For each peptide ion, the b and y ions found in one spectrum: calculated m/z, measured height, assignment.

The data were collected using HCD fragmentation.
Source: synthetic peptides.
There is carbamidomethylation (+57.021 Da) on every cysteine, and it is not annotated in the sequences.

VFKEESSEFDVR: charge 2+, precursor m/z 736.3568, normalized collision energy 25
1. {175.119, 0.07} y1
2. {247.144, 0.10} b2
3. {274.187, 0.83} y2
4. {375.239, 0.09} b3
5. {389.214, 0.04} y3
6. {504.282, 0.20} b4
7. {536.283, 0.07} y4
8. {542.253, 0.01} b9++
9. {613.288, 1.00} y10++
10. {633.324, 0.13} b5
11. {665.325, 0.05} y5
12. {686.823, 0.38} y11++
13. {720.356, 0.06} b6
14. {752.357, 0.11} y6
15. {807.388, 0.02} b7
16. {839.389, 0.29} y7
17. {936.431, 0.04} b8
18. {968.432, 0.33} y8
19. {1083.499, 0.03} b9
20. {1097.475, 0.60} y9
21. {1198.526, 0.37} b10
22. {1225.570, 0.19} y10
23. {1297.595, 0.02} b11
24. {1372.638, 0.01} y11

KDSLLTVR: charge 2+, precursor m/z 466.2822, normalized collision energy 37
1. {175.119, 0.24} y1
2. {244.129, 0.09} b2
3. {274.187, 0.05} y2
4. {331.161, 0.01} b3
5. {375.235, 0.14} y3
6. {488.319, 0.25} y4
7. {601.403, 0.14} y5
8. {688.435, 0.77} y6
9. {803.462, 1.00} y7

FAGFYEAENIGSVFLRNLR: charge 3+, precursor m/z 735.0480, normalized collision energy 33
1. {175.119, 0.15} y1
2. {219.113, 0.25} b2
3. {276.134, 0.28} b3
4. {531.314, 0.06} y9++
5. {644.878, 0.14} y11++
6. {709.399, 0.15} y12++
7. {744.918, 0.56} y13++
8. {809.439, 0.69} y14++
9. {890.971, 1.00} y15++
10. {964.505, 0.19} y16++
11. {993.016, 0.74} y17++
12. {1028.534, 0.20} y18++

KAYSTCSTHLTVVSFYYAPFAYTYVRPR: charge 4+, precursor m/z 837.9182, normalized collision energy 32
1. {175.119, 0.27} y1
2. {200.139, 0.23} b2
3. {272.172, 0.17} y2
4. {363.203, 0.15} b3
5. {428.273, 0.04} y3
6. {513.280, 0.05} y8++
7. {518.729, 0.80} b9++
8. {551.282, 0.05} b5
9. {575.271, 0.58} b10++
10. {625.795, 0.67} b11++
11. {635.341, 0.68} y10++
12. {670.859, 0.32} y11++
13. {675.330, 0.27} b12++
14. {724.864, 0.16} b13++
15. {752.391, 0.48} y12++
16. {768.380, 0.19} b14++
17. {791.452, 0.07} y6
18. {833.922, 0.71} y13++
19. {841.914, 0.07} b15++
20. {853.407, 0.07} b22+++
21. {899.393, 0.26} b8
22. {907.457, 0.43} y14++
23. {923.446, 0.16} b16++
24. {941.444, 0.08} b24+++
25. {950.973, 1.00} y15++
26. {954.516, 0.16} y7
27. {1000.507, 0.76} y16++
28. {1036.452, 0.16} b9
29. {1050.041, 0.24} y17++
30. {1074.190, 0.08} y27+++
31. {1100.565, 0.63} y18++
32. {1162.556, 0.09} b20++
33. {1269.674, 0.19} y10

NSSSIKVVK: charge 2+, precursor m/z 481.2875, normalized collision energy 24
1. {147.113, 0.34} y1
2. {202.082, 0.56} b2
3. {246.181, 0.11} y2
4. {289.114, 0.06} b3
5. {345.250, 0.08} y3
6. {358.701, 0.02} b7++
7. {376.146, 0.02} b4
8. {380.750, 0.21} y7++
9. {424.266, 0.54} y8++
10. {473.345, 0.07} y4
11. {489.230, 0.02} b5
12. {586.429, 0.10} y5
13. {673.461, 0.38} y6
14. {716.394, 0.17} b7
15. {760.493, 1.00} y7
16. {815.462, 0.35} b8
17. {847.525, 0.18} y8

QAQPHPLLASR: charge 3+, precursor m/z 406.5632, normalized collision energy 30
1. {175.119, 0.09} y1
2. {200.103, 0.09} b2
3. {223.640, 0.01} y4++
4. {262.151, 0.04} y2
5. {328.162, 0.01} b3
6. {328.708, 0.17} y6++
7. {333.188, 0.18} y3
8. {397.238, 0.11} y7++
9. {445.764, 0.08} y8++
10. {446.272, 0.39} y4
11. {559.356, 0.20} y5
12. {656.409, 1.00} y6
13. {793.468, 0.06} y7
14. {890.521, 0.06} y8

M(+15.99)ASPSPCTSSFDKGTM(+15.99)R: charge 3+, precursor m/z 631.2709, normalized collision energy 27
1. {175.119, 0.01} y1
2. {219.080, 0.52} b2
3. {304.663, 0.02} y5++
4. {306.112, 0.17} b3
5. {322.154, 0.01} y2
6. {362.176, 0.01} y6++
7. {403.165, 0.01} b4
8. {423.202, 0.01} y3
9. {435.711, 0.01} y7++
10. {479.227, 0.01} y8++
11. {480.223, 0.03} y4
12. {490.197, 0.01} b5
13. {522.743, 0.01} y9++
14. {573.266, 0.02} y10++
15. {608.318, 0.04} y5
16. {653.282, 0.03} y11++
17. {701.808, 0.48} y12++
18. {723.345, 0.02} y6
19. {745.324, 0.13} y13++
20. {793.851, 1.00} y14++
21. {837.367, 0.41} y15++
22. {870.414, 0.01} y7
23. {872.885, 0.06} y16++
24. {957.446, 0.02} y8
25. {1044.478, 0.02} y9
26. {1145.526, 0.02} y10
27. {1305.556, 0.01} y11
28. {1402.609, 0.01} y12
29. {1489.641, 0.01} y13

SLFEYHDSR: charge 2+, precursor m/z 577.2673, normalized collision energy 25
1. {175.119, 0.02} y1
2. {201.123, 0.32} b2
3. {257.622, 0.01} y4++
4. {262.151, 0.43} y2
5. {339.154, 0.06} y5++
6. {348.192, 0.13} b3
7. {377.178, 0.10} y3
8. {403.675, 0.06} y6++
9. {477.209, 1.00} y7++
10. {514.237, 0.26} y4
11. {533.751, 0.11} y8++
12. {640.298, 0.02} b5
13. {677.300, 0.35} y5
14. {777.357, 0.03} b6
15. {806.343, 0.31} y6
16. {892.384, 0.18} b7
17. {953.411, 0.43} y7
18. {979.416, 0.01} b8
19. {1066.495, 0.01} y8

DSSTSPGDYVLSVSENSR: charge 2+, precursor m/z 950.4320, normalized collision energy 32
1. {175.119, 0.06} y1
2. {203.066, 0.11} b2
3. {262.151, 0.04} y2
4. {290.098, 0.06} b3
5. {376.194, 0.10} y3
6. {391.146, 0.03} b4
7. {478.178, 0.04} b5
8. {505.237, 0.09} y4
9. {592.269, 0.50} y5
10. {691.337, 0.19} y6
11. {711.847, 0.31} y13++
12. {747.279, 0.01} b8
13. {755.363, 0.06} y14++
14. {778.369, 0.64} y7
15. {891.453, 0.69} y8
16. {910.342, 0.02} b9
17. {990.521, 0.31} y9
18. {1009.411, 0.02} b10
19. {1153.585, 0.24} y10
20. {1268.612, 0.08} y11
21. {1308.595, 0.01} b13
22. {1325.633, 0.13} y12
23. {1422.686, 1.00} y13
24. {1509.718, 0.15} y14
25. {1610.766, 0.02} y15

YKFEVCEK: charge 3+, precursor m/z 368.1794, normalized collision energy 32
1. {147.113, 0.50} y1
2. {218.597, 0.02} y3++
3. {268.131, 0.05} y4++
4. {276.155, 0.23} y2
5. {284.642, 0.02} b4++
6. {292.166, 0.20} b2
7. {436.186, 1.00} y3
8. {439.234, 0.16} b3
9. {470.234, 0.05} y7++
10. {535.254, 0.26} y4
11. {568.277, 0.08} b4
12. {664.297, 0.15} y5
13. {811.365, 0.18} y6

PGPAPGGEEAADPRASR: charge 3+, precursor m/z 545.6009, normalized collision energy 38
1. {155.081, 0.15} b2
2. {175.119, 0.03} y1
3. {245.148, 0.01} y4++
4. {252.134, 0.08} b3
5. {262.151, 0.01} y2
6. {293.675, 1.00} y5++
7. {323.171, 0.06} b4
8. {333.188, 0.02} y3
9. {420.224, 0.01} b5
10. {422.225, 0.02} y8++
11. {486.746, 0.02} y9++
12. {534.267, 0.01} b7
13. {579.779, 0.02} y11++
14. {586.342, 0.25} y5
15. {608.289, 0.05} y12++
16. {656.816, 0.22} y13++
17. {663.310, 0.01} b8
18. {692.334, 0.03} y14++
19. {701.369, 0.01} y6
20. {740.861, 0.01} y15++
21. {769.371, 0.03} y16++
22. {772.406, 0.01} y7
23. {792.352, 0.01} b9
24. {843.443, 0.01} y8
25. {863.389, 0.01} b10
26. {934.427, 0.01} b11
27. {1049.453, 0.02} b12

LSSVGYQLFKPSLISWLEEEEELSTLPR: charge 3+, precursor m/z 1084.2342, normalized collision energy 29
1. {175.119, 0.12} y1
2. {201.123, 0.07} b2
3. {272.172, 1.00} y2
4. {288.155, 0.03} b3
5. {385.256, 0.35} y3
6. {444.245, 0.03} b5
7. {486.303, 0.30} y4
8. {573.336, 0.78} y5
9. {607.309, 0.04} b6
10. {686.420, 0.39} y6
11. {710.895, 0.02} b13++
12. {735.367, 0.10} b7
13. {767.437, 0.04} b14++
14. {810.953, 0.03} b15++
15. {815.462, 0.31} y7
16. {815.902, 0.02} y13++
17. {848.451, 0.10} b8
18. {903.993, 0.01} b16++
19. {944.505, 0.32} y8
20. {960.535, 0.04} b17++
21. {995.520, 0.08} b9
22. {1025.056, 0.01} b18++
23. {1064.544, 0.03} y18++
24. {1073.547, 0.29} y9
25. {1123.615, 0.07} b10
26. {1202.126, 0.02} y20++
27. {1202.590, 0.34} y10
28. {1218.620, 0.01} b21++
29. {1220.667, 0.01} b11
30. {1331.633, 0.52} y11
31. {1420.783, 0.06} b13
32. {1432.740, 0.03} y24++
33. {1433.724, 0.10} b25++
34. {1444.717, 0.21} y12
35. {1533.868, 0.08} b14
36. {1620.900, 0.05} b15
37. {1630.796, 0.04} y13
38. {1717.828, 0.07} y14
39. {1806.979, 0.02} b16

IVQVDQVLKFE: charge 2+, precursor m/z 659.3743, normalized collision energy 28
1. {148.060, 0.19} y1
2. {213.160, 0.77} b2
3. {295.129, 1.00} y2
4. {341.218, 0.99} b3
5. {382.221, 0.01} y6++
6. {423.224, 0.93} y3
7. {439.735, 0.01} y7++
8. {440.287, 0.16} b4
9. {489.269, 0.01} y8++
10. {512.313, 0.05} b9++
11. {536.308, 0.42} y4
12. {553.298, 0.36} y9++
13. {555.314, 0.22} b5
14. {585.848, 0.02} b10++
15. {602.832, 0.09} y10++
16. {635.376, 0.18} y5
17. {683.372, 0.27} b6
18. {763.435, 0.14} y6
19. {782.441, 0.41} b7
20. {878.462, 0.59} y7
21. {895.525, 0.31} b8
22. {977.530, 0.57} y8
23. {1023.620, 0.06} b9
24. {1105.589, 0.66} y9
25. {1170.688, 0.05} b10
26. {1204.657, 0.11} y10

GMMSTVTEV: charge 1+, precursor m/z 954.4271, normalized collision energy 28
1. {189.069, 0.53} b2
2. {320.110, 1.00} b3
3. {348.177, 0.98} y3
4. {407.142, 0.54} b4
5. {508.189, 0.49} b5
6. {607.258, 0.52} b6
7. {708.305, 0.36} b7